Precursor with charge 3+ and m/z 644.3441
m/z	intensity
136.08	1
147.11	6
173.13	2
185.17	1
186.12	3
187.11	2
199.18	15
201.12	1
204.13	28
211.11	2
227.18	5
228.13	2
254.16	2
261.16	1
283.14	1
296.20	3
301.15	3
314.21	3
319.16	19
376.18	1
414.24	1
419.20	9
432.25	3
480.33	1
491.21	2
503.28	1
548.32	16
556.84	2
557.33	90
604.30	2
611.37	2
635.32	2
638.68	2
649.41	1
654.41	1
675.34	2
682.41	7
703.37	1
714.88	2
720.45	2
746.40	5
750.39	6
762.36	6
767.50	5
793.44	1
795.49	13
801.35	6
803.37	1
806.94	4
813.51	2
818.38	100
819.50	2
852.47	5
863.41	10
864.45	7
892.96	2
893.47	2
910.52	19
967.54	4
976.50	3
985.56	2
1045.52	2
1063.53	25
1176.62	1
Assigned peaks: 147.11 y1, 186.12 y2-18, 187.11 y2-17, 199.18 internal IL-28, 204.13 y2, 227.18 internal IL, 228.13 internal VQ, 254.16 internal PR, 301.15 y3-18, 319.16 y3, 414.24 y4-18, 419.20 b3, 432.25 y4, 480.33 internal PRIL, 503.28 y5, 557.33 y10^2, 611.37 internal PRILM, 682.41 internal PRILMA, 714.88 b12^2, 750.39 b13^2, 801.35 b7-17, 806.94 b14^2, 818.38 b7, 864.45 b15^2, 892.96 b16^2, 893.47 b16^2 13C
Best match: RFDGVQDPRILMAIN(+0.98)GK
P(correct): 99%
Calculated mass: 1930.0095 Da
Precursor error: +0.5 ppm
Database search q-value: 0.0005
Protein match: Membrane-associated progesterone receptor component 1 (Pgrmc1, O55022)
Position in protein: 80-96
Protein's organism: Mus musculus
Observed mass: 1930.010 Da

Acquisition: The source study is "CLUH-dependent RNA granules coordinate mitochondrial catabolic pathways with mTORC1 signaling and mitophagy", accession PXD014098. Sample: Mus musculus. Proteins extracted in 4% SDS, acetone precipitated, reduced/alkylated, LysC/trypsin digested, SDB-RPS StageTip desalted; Easy nLC 1000 with 50 cm C18 column, 240 min gradient, Q Exactive Plus DDA top10 HCD; MaxQuant LFQ. The sample: material: primary hepatocytes; genotype: liver-specific Cluh knockout. Digest: trypsin. Precursor fragmentation: HCD.